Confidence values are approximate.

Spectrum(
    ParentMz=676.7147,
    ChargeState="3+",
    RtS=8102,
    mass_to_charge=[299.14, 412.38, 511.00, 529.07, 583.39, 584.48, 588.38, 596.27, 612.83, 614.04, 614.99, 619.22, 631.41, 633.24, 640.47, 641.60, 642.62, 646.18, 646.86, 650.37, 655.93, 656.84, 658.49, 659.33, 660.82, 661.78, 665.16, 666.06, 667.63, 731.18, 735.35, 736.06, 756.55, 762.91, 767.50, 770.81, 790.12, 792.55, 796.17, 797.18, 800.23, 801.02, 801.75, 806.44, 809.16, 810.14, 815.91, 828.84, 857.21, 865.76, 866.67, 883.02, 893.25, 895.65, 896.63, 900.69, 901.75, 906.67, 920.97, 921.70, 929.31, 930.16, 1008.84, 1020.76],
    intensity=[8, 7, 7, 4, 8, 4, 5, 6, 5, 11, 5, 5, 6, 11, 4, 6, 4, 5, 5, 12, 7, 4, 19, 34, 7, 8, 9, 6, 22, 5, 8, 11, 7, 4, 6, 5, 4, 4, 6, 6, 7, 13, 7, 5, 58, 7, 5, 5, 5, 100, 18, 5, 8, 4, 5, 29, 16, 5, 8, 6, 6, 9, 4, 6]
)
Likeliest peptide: [Carbamidomethyl]-LQIFFTNVIQALGEHLK (0.80)
Identified fragments: 299.14 b2+ | 412.38 b3+ | 583.39 y5+ | 661.78 y12++ | 735.35 y13++ | 767.50 y7+ | 809.16 y14++ | 865.76 y15++ | 895.65 y8+

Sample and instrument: The sample was sourced from Rattus norvegicus. Experimental condition: strain: A10 (ATCC CRL-1476); material: aortic vascular smooth muscle cells; medium: high glucose DMEM with 10% fetal bovine serum; treatment: rabbit serum control pull-down; extract: immunoprecipitate eluate. The proteins had been digested by trypsin. For these measurements the instrument was LTQ Orbitrap Elite and fragmentation was done by CID. Fragment m/z values are accurate only to about 0.5.